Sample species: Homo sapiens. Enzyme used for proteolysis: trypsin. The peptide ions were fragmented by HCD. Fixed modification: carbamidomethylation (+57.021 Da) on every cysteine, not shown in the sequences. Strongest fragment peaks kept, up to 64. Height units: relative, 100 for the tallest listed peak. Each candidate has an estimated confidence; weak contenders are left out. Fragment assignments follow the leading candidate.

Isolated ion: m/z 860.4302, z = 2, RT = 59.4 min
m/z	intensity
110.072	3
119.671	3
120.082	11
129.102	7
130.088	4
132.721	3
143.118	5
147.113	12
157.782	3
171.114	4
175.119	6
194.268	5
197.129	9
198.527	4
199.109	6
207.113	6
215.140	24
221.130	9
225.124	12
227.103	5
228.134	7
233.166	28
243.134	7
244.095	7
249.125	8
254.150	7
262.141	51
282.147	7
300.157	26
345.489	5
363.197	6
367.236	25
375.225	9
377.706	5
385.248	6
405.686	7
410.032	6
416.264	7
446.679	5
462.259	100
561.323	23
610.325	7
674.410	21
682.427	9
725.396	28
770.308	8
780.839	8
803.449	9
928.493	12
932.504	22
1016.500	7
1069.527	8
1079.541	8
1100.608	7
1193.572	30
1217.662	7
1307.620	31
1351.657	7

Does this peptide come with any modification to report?
Yes. Modification entry: oxidation on M7.

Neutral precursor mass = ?
Subtract 1.00728 from the m/z and multiply the result by 2: 1718.846 Da.

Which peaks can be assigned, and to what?
* 147.113 = y1+
* 262.141 = y2+
* 375.225 = y3+
* 462.259 = y4+
* 561.323 = y5+
* 674.410 = y6+
* 803.449 = y7+
* 932.504 = y8+
* 1079.541 = y9+
* 1193.572 = y10+
* 1307.620 = y11+
* 243.134 = b2+
* 300.157 = b3+
* 129.102 = y1-H2O+
* 130.088 = y1-NH3+
* 225.124 = b2-H2O+
* 282.147 = b3-H2O+
* 215.140 = a2+
* 143.118 = int. LG-CO
* 171.114 = int. LG
* 228.134 = int. LN

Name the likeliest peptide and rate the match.
ELGLNNM[Oxidation]EELVSIDK - firm

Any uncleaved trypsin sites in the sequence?
No.